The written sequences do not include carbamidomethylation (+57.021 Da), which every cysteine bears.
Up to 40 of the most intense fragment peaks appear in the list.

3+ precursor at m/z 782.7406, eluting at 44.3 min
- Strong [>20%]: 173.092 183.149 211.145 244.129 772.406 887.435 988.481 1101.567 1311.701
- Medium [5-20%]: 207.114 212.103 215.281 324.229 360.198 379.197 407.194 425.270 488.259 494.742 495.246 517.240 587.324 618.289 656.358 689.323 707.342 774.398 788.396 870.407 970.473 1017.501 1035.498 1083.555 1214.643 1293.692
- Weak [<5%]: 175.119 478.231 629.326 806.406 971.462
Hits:
* TAAYAGTAVQTPILTN(deam)GQVQNAR | 0.99
Calculated monoisotopic mass: 2345.1975 Da | Bond coverage: 16 of 22 | Measured neutral mass: 2345.200 Da
Matched peaks: 175.119 [y1], 360.198 [y3], 488.259 [y4], 587.324 [y5], 772.406 [y7], 887.435 [y8], 988.481 [y9], 494.742 [y9++], 1101.567 [y10], 1214.643 [y11], 1311.701 [y12], 656.358 [y12++], 173.092 [b2], 244.129 [b3], 407.194 [b4], 478.231 [b5], 707.342 [b8], 806.406 [b9], 1035.498 [b11], 870.407 [y8-NH3], 970.473 [y9-H2O], 971.462 [y9-NH3], 1083.555 [y10-H2O], 1293.692 [y12-H2O], 517.240 [b6-H2O], 618.289 [b7-H2O], 689.323 [b8-H2O], 788.396 [b9-H2O], 1017.501 [b11-H2O], 379.197 [a4], 183.149 [internal PI-CO], 211.145 [internal PI], 324.229 [internal PIL], 495.246 [y9++ 13C]

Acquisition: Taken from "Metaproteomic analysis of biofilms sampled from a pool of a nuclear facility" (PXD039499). Experimental condition: organism: biofilm bacterial community (Sphingomonas, Caulobacter, Acidovorax); material: biofilm scraped from pool wall; setting: storage pool for radioactive materials in a nuclear facility. Proteins were cut into peptides with trypsin. Run on Q Exactive HF.